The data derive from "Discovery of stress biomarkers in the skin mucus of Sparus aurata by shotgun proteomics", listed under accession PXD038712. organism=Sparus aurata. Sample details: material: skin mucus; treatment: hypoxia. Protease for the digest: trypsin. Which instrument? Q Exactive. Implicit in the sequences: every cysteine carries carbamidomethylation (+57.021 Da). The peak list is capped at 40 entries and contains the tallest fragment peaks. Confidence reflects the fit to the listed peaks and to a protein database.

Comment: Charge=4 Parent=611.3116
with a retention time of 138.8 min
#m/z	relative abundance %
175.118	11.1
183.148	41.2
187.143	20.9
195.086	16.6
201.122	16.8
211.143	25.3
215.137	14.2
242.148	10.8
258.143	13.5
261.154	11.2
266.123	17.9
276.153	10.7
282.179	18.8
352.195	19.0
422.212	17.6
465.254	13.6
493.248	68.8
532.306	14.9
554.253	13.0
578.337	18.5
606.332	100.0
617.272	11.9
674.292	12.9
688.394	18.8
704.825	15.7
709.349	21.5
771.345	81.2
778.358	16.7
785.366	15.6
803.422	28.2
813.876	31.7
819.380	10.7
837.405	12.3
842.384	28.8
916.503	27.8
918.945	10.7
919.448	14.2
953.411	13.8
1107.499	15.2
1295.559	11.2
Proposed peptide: GHAGVALPLAFLGMHQAPGPDEEK
How sure: very high
Calculated mass: 2441.2162 Da; Mass error: +0.5 ppm; Explained intensity: 74%; Bond coverage: 16 of 23; Organism: Sparus aurata; Measured neutral mass: 2441.217 Da; Order not fixed by the main ion series: G1-H2, G4-V5, G13-M14, H15-Q16, P20-E22, E23-K24
Peak annotations: 183.15 -> internal-LP-CO | 195.09 -> b2 | 211.14 -> internal-LP | 258.14 -> y2-H2O | 266.12 -> b3 | 276.15 -> y2 | 282.18 -> internal-ALP | 352.20 -> b8(2+) | 422.21 -> b5 | 465.25 -> a6 | 493.25 -> b6 | 554.25 -> y10(2+) | 578.34 -> a7 | 606.33 -> b7 | 617.27 -> y5 | 674.29 -> y6 | 704.83 -> y13(2+) | 771.35 -> y7 | 778.36 -> y14(2+) | 813.88 -> y15(2+) | 842.38 -> y8 | 918.95 -> y17(2+) | 919.45 -> y17(2+)+i | 953.41 -> y9-NH3 | 1107.50 -> y10 | 1295.56 -> y12